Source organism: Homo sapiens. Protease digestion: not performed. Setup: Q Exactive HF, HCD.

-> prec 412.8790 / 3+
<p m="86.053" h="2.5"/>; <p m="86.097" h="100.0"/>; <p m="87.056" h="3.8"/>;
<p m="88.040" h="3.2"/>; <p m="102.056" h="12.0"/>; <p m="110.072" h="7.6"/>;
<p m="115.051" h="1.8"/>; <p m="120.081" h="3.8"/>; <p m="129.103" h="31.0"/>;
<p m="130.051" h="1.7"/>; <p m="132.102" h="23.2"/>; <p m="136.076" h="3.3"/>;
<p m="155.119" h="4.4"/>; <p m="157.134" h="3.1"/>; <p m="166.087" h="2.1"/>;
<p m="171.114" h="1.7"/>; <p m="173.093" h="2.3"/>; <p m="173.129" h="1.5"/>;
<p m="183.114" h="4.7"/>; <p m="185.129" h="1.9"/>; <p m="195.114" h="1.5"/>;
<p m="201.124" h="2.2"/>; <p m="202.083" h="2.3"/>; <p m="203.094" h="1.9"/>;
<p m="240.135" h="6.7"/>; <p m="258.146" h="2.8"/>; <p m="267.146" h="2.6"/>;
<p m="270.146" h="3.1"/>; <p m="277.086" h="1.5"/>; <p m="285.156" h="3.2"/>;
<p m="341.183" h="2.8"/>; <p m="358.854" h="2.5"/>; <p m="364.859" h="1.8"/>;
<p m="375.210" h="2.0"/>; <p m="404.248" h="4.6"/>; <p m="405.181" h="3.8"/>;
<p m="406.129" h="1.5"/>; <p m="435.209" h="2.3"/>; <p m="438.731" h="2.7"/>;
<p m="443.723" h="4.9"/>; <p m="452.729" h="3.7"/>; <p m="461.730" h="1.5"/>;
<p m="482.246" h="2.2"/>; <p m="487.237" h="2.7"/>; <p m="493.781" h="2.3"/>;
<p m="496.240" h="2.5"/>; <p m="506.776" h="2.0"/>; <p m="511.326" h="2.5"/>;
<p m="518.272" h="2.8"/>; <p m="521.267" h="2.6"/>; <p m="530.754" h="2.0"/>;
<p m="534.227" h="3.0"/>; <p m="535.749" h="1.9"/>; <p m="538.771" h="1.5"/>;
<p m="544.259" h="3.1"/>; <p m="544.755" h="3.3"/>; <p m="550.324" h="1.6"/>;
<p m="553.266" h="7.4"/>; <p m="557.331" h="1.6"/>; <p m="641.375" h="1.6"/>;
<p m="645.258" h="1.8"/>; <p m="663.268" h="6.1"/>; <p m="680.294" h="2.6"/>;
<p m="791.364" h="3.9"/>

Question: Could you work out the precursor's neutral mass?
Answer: By the relation M = (m/z − 1.00728) × 3, M is 1235.615 Da.

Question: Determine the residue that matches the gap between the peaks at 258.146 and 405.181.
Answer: The gap equals 147.035 and corresponds to methionine (M) with oxidation, which has a residue mass of 147.035.

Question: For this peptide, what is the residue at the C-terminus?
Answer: L/I = leucine or isoleucine.

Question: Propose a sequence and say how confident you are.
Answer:
- KEM[+15.9949]EEKISNL (0.99)

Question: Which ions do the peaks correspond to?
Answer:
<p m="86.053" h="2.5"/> n/a; <p m="86.097" h="100.0"/> Imm-L/I; <p m="87.056" h="3.8"/> Imm-N;
<p m="88.040" h="3.2"/> n/a; <p m="102.056" h="12.0"/> Imm-E; <p m="110.072" h="7.6"/> n/a;
<p m="115.051" h="1.8"/> n/a; <p m="120.081" h="3.8"/> n/a; <p m="129.103" h="31.0"/> n/a;
<p m="130.051" h="1.7"/> n/a; <p m="132.102" h="23.2"/> y1; <p m="136.076" h="3.3"/> n/a;
<p m="155.119" h="4.4"/> n/a; <p m="157.134" h="3.1"/> n/a; <p m="166.087" h="2.1"/> n/a;
<p m="171.114" h="1.7"/> n/a; <p m="173.093" h="2.3"/> n/a; <p m="173.129" h="1.5"/> int(IS-CO);
<p m="183.114" h="4.7"/> int(IS-H2O); <p m="185.129" h="1.9"/> n/a; <p m="195.114" h="1.5"/> n/a;
<p m="201.124" h="2.2"/> int(IS); <p m="202.083" h="2.3"/> int(SN); <p m="203.094" h="1.9"/> b3^2;
<p m="240.135" h="6.7"/> b2-H2O; <p m="258.146" h="2.8"/> b2; <p m="267.146" h="2.6"/> n/a;
<p m="270.146" h="3.1"/> n/a; <p m="277.086" h="1.5"/> int(EM[+15.9949]); <p m="285.156" h="3.2"/> n/a;
<p m="341.183" h="2.8"/> b3-CH4SO; <p m="358.854" h="2.5"/> n/a; <p m="364.859" h="1.8"/> n/a;
<p m="375.210" h="2.0"/> n/a; <p m="404.248" h="4.6"/> n/a; <p m="405.181" h="3.8"/> b3;
<p m="406.129" h="1.5"/> int(EM[+15.9949]E); <p m="435.209" h="2.3"/> n/a; <p m="438.731" h="2.7"/> n/a;
<p m="443.723" h="4.9"/> b7-H2O^2; <p m="452.729" h="3.7"/> b7^2; <p m="461.730" h="1.5"/> n/a;
<p m="482.246" h="2.2"/> n/a; <p m="487.237" h="2.7"/> b8-H2O^2; <p m="493.781" h="2.3"/> n/a;
<p m="496.240" h="2.5"/> b8^2; <p m="506.776" h="2.0"/> n/a; <p m="511.326" h="2.5"/> n/a;
<p m="518.272" h="2.8"/> n/a; <p m="521.267" h="2.6"/> n/a; <p m="530.754" h="2.0"/> n/a;
<p m="534.227" h="3.0"/> b4; <p m="535.749" h="1.9"/> n/a; <p m="538.771" h="1.5"/> n/a;
<p m="544.259" h="3.1"/> b9-H2O^2; <p m="544.755" h="3.3"/> b9-NH3^2; <p m="550.324" h="1.6"/> n/a;
<p m="553.266" h="7.4"/> b9^2; <p m="557.331" h="1.6"/> y5-NH3; <p m="641.375" h="1.6"/> n/a;
<p m="645.258" h="1.8"/> b5-H2O; <p m="663.268" h="6.1"/> b5; <p m="680.294" h="2.6"/> n/a;
<p m="791.364" h="3.9"/> b6

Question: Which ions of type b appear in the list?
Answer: b2, b3, b4, b5, b6, b7, b8 and b9.

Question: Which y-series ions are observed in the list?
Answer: y1.

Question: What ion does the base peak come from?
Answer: The ion observed at m/z 86.097 is Imm-L/I. It represents the immonium ion of leucine or isoleucine.

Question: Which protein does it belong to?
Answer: Ankycorbin (RAI14, Q9P0K7), residues 745 to 754.